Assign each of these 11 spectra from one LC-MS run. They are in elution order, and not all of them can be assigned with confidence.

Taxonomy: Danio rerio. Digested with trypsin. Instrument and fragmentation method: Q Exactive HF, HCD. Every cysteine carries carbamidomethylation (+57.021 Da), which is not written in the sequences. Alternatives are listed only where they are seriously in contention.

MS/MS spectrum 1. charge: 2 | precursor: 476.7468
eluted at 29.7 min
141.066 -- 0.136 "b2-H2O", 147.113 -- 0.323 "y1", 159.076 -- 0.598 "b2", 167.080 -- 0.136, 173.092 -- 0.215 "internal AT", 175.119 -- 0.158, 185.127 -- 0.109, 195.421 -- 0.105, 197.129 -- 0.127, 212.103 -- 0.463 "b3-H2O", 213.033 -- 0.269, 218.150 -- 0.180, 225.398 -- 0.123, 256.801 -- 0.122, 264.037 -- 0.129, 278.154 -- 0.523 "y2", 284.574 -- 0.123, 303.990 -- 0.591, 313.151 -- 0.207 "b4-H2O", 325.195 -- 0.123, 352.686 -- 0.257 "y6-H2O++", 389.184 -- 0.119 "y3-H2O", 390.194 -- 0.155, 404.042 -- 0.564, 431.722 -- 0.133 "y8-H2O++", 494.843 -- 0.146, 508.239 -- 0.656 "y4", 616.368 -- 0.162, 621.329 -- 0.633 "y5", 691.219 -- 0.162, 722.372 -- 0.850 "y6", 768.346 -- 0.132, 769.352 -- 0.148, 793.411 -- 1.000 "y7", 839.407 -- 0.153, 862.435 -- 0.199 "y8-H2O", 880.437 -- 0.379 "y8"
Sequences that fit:
1. ASATLTEMK via the M+1 peak, probability 0.99
Modified residues: none; Formula: C39H70N10O15S; Theoretical neutral mass: 950.4743 Da; Order not fixed by the main ion series: T6-E7

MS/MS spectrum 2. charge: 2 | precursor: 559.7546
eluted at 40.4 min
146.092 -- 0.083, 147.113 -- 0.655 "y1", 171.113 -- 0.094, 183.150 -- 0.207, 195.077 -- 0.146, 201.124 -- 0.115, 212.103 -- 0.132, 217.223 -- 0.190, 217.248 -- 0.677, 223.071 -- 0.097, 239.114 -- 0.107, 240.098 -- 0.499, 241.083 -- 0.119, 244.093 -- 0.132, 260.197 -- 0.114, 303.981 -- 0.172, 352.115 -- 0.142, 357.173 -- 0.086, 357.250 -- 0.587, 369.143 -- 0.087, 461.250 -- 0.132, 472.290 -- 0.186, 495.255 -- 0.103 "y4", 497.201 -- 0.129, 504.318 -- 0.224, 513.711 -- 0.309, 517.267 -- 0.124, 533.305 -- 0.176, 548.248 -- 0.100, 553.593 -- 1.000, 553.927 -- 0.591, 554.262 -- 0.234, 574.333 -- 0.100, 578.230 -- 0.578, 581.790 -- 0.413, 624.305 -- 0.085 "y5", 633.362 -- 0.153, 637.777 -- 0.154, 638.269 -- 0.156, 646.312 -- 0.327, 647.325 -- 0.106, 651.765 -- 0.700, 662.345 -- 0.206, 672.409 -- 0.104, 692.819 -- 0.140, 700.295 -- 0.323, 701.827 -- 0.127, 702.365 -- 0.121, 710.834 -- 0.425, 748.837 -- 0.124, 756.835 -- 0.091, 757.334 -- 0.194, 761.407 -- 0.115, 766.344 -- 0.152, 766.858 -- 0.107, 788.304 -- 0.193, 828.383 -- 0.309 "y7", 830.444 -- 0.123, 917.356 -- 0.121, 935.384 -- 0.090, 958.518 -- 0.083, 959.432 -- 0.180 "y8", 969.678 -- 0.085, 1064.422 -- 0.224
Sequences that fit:
1. SAMGFEYQGK via the M+1 peak, probability 0.70

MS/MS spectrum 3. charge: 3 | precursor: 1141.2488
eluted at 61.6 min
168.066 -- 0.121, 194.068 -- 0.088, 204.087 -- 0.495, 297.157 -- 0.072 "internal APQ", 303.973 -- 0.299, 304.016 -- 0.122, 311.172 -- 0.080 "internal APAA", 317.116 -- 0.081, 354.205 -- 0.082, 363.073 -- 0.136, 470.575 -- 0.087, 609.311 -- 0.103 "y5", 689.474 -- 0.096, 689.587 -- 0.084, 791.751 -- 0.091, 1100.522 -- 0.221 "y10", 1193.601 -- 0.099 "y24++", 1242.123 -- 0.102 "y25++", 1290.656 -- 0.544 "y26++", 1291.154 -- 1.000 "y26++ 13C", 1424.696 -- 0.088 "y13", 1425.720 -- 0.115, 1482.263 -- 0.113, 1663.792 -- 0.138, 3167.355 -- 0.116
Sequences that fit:
1. ITSSAPAAAAPPPPATPTSAPAAPQVPGSSYPPHMK via the M+1 peak, probability 0.60

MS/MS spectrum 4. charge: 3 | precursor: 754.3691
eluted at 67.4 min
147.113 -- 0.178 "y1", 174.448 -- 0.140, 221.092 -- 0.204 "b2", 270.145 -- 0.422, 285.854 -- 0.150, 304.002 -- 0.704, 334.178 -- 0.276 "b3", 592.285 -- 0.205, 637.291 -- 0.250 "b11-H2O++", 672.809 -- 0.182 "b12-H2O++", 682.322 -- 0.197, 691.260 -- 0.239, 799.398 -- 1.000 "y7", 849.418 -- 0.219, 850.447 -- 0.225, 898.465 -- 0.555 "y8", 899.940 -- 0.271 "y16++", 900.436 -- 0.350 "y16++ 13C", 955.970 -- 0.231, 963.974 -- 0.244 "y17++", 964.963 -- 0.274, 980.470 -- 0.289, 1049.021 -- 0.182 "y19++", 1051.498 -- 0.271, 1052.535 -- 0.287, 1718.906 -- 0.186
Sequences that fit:
1. YGLQEDRVDQSAVGFEYVGK via the M+1 peak, probability 0.90
Modified residues: none; Formula: C100H150N26O34; Theoretical neutral mass: 2259.0808 Da; Order not fixed by the main ion series: E5-A12, G14-G19

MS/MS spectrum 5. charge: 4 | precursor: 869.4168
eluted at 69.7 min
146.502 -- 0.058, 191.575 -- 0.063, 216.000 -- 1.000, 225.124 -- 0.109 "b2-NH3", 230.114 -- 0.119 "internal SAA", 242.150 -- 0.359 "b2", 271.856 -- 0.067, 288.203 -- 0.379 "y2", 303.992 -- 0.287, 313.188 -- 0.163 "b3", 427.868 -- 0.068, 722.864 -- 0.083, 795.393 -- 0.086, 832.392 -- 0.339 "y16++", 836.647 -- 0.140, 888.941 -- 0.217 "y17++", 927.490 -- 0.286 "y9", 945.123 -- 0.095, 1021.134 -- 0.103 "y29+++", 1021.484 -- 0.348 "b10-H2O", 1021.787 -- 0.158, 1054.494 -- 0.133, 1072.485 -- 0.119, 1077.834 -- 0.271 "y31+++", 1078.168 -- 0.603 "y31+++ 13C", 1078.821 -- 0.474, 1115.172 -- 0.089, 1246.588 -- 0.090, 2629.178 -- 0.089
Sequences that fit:
1. IQAVNDFGHGPESNMVIGYSGEDKPSAAPTDLR via the M+2 peak, probability 0.50
2. IQAVNDFGHGPESN[+0.9840]MVIGYSGEDKPSAAPTDLR via the M+1 peak, probability 0.10

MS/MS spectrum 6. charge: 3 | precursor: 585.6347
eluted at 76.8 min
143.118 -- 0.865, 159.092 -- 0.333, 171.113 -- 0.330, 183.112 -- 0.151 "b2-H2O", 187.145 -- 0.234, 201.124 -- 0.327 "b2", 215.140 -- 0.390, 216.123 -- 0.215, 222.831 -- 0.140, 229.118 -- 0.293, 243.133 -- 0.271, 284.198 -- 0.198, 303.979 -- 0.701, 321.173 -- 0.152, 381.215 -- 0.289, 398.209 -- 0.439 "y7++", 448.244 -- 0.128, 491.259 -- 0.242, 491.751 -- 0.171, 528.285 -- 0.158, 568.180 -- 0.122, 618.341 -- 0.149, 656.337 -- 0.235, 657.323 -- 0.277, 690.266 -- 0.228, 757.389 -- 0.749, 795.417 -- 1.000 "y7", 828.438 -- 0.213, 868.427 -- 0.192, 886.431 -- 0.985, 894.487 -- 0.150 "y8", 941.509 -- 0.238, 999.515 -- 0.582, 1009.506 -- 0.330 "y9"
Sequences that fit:
1. VTVDQTTDVVLYSADK via the M+1 peak, probability 0.70

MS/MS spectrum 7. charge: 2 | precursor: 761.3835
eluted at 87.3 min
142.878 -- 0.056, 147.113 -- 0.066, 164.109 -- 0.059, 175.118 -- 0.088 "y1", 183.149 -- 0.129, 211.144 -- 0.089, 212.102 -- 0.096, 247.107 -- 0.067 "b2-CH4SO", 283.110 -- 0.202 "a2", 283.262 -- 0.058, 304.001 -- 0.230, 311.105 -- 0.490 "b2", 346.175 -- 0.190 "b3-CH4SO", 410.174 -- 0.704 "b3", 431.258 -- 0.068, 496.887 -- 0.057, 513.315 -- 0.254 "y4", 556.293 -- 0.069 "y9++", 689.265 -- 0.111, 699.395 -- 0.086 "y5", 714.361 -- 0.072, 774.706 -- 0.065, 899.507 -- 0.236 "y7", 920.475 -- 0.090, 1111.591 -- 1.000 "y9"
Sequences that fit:
1. M[+15.9949]YVPDSLWPQIR via the M+1 peak, probability 0.99
Modified residues: oxidation on M1; Formula: C70H105N17O19S; Theoretical neutral mass: 1519.7493 Da; Order not fixed by the main ion series: M1-Y2, P4-D5, S6-L7, P9-I11

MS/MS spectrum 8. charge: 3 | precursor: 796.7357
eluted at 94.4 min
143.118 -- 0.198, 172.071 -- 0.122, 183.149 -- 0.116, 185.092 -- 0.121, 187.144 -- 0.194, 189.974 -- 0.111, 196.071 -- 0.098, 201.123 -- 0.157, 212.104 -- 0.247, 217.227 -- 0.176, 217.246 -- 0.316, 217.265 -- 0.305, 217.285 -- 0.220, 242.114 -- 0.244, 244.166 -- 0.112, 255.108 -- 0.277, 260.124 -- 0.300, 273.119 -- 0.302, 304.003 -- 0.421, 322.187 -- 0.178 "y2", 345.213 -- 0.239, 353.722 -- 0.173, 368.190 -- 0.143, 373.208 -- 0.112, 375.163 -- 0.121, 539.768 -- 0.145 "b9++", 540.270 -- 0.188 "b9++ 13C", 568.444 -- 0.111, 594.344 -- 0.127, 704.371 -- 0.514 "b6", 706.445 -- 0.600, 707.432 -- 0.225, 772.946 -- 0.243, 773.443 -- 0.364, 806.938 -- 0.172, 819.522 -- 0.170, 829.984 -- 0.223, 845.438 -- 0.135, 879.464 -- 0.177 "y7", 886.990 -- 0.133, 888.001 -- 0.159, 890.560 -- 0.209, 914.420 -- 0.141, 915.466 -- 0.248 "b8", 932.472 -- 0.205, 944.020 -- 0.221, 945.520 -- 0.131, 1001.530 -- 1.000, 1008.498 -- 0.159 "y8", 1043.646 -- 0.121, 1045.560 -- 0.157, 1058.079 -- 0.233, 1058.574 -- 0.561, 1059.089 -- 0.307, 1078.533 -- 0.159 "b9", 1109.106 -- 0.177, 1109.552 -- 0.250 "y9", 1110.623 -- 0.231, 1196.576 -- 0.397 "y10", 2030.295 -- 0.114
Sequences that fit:
1. DHPILQPNYLSTETDVLEFR via the M+1 peak, probability 0.90
Modified residues: none; Formula: C107H163N27O35; Theoretical neutral mass: 2386.1805 Da; Order not fixed by the main ion series: D1-Q6, P7-N8, T14-E18, F19-R20

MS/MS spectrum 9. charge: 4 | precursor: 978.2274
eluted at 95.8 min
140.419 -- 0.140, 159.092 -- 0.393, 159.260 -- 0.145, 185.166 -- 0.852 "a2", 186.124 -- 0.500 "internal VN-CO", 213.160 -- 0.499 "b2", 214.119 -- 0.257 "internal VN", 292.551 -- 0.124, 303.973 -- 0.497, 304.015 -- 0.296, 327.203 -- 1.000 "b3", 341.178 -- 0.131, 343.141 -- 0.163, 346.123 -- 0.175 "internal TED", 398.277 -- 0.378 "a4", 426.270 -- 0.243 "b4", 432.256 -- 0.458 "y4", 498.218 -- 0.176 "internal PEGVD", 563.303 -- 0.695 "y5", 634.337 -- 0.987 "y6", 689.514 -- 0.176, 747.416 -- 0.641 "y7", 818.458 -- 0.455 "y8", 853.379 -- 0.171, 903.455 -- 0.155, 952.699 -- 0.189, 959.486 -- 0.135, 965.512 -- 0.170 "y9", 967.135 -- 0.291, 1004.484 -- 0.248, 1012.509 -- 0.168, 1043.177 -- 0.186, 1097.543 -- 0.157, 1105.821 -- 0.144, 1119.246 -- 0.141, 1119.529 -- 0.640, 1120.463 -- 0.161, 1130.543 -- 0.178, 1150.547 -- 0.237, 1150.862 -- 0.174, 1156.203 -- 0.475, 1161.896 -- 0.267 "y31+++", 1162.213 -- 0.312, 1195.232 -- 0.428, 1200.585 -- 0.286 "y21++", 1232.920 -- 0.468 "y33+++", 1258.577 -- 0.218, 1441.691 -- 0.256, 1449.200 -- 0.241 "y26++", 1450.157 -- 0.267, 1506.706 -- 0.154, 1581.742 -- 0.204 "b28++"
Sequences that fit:
1. LVNVQTEDLPEGVDPTRKEDYLSDDDFALAMGISR via the M+1 peak, probability 0.90
Modified residues: none; Formula: C168H266N44O61S; Theoretical neutral mass: 3907.8786 Da; Order not fixed by the main ion series: L1-V2, Q5-L9, P10-D14, P15-D26, G32-R35

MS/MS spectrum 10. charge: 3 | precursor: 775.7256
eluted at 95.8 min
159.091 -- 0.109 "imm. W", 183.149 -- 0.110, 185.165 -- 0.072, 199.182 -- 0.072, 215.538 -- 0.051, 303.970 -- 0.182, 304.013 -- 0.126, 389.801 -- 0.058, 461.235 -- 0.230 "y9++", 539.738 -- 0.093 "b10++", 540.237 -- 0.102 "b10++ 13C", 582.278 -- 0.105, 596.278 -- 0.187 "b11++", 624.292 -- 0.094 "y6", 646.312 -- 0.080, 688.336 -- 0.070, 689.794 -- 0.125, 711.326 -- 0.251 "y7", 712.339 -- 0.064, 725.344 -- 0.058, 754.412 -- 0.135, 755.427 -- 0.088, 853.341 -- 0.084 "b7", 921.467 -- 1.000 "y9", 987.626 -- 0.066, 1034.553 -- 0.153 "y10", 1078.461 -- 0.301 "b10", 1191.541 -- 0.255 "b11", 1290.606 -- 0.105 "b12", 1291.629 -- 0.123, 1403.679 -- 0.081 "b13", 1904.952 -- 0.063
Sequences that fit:
1. EWVDAHDPGALVIPLSGGFESK via the M+1 peak, probability 0.90
Modified residues: none; Formula: C106H158N26O33; Theoretical neutral mass: 2323.1485 Da; Order not fixed by the main ion series: E1-D7, P8-A10, P14-L15, G17-K22

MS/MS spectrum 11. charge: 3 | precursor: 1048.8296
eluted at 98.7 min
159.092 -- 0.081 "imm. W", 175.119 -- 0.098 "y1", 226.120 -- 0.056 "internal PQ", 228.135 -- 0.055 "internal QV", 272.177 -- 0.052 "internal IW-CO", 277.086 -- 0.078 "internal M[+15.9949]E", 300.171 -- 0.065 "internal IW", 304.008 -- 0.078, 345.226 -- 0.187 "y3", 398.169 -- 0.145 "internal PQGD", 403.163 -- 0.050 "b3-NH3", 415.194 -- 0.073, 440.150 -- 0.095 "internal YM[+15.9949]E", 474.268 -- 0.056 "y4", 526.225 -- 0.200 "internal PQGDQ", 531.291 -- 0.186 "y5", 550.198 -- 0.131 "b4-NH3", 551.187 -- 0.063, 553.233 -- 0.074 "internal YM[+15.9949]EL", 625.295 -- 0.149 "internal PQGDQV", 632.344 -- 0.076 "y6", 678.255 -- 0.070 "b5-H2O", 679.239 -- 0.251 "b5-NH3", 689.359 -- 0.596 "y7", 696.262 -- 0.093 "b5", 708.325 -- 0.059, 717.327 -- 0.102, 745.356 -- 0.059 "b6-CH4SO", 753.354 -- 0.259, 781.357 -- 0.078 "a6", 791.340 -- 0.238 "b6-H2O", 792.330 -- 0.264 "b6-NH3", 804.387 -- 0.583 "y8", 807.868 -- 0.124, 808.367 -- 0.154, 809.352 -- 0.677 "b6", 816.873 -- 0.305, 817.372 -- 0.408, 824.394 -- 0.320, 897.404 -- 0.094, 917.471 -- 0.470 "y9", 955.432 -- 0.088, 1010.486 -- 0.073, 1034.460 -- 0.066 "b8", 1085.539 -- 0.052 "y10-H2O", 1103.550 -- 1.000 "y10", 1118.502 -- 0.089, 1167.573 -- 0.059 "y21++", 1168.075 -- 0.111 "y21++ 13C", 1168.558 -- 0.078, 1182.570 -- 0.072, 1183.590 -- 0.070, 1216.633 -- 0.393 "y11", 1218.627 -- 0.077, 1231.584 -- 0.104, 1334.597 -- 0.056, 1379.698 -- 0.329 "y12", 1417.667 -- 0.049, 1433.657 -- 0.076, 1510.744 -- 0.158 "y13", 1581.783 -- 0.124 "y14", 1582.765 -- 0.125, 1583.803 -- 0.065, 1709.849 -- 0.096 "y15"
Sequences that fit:
1. QQYM[+15.9949]ELPQGDQVQAMYIWIDGTGEGLR via the M+2 peak, probability 0.99
Modified residues: oxidation on M4; Formula: C137H208N36O45S2; Theoretical neutral mass: 3141.4536 Da; Order not fixed by the main ion series: Q1-E5, P7-Q8, G9-V12, G25-L26